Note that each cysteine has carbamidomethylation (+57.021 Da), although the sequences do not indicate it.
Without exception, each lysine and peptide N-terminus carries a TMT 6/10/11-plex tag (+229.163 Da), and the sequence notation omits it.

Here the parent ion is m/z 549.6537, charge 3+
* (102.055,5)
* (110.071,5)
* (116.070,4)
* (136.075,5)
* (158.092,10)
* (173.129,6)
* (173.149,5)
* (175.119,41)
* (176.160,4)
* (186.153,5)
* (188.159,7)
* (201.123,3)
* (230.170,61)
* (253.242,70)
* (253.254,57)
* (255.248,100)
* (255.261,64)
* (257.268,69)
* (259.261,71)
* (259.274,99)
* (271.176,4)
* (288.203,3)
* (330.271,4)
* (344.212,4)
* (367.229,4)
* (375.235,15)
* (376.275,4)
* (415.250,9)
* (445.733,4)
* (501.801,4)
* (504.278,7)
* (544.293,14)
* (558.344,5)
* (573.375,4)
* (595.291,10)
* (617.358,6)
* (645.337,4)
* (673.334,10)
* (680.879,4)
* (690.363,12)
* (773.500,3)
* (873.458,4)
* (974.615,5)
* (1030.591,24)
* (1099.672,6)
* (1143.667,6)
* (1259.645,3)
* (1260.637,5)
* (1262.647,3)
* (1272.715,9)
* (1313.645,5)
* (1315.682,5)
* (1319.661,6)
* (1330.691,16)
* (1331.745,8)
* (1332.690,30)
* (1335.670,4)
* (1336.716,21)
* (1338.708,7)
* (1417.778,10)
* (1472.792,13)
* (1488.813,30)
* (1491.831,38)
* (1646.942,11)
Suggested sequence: GGAEEKIESLR 0.99
Molecular formula: C65[13C]8H125N17[15N]2O23; Calculated monoisotopic mass: 1645.9405 Da; Mass error: -0.7 ppm; Share of listed intensity explained: 23%; Bonds covered: 10 of 10; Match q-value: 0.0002; Neutral mass: 1645.939 Da
Peak annotations:
ion	m/z
y1	175.119
y2	288.203
y3	375.235
y4	504.278
y5	617.358
y6	974.615
y10++	680.879
b2	344.212
b3	415.250
b4	544.293
b5	673.334
b6	1030.591
b7	1143.667
b8	1272.715
y1-NH3	158.092
y2-NH3	271.176
a5	645.337
precursor	1646.942
imm(E)	102.055
intact tag	230.170

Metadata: The biological material was derived from Mytilus galloprovincialis. Protein extraction, acetone precipitation, TCEP reduction, iodoacetamide alkylation, trypsin digestion, TMT10plex labelling, multiplexing and pre-fractionation into 8 fractions; LC-ESI-MS/MS on an LTQ Orbitrap Elite. Conditions of this sample: material: oocytes; multiplexed conditions: seawater control, DMSO 1.5 M, ethylene glycol 1.5 M, each cryoprotectant with flash freezing or monitored slow freezing; fraction: 3. The enzyme used for digestion was trypsin. These spectra were measured on LTQ Orbitrap Elite.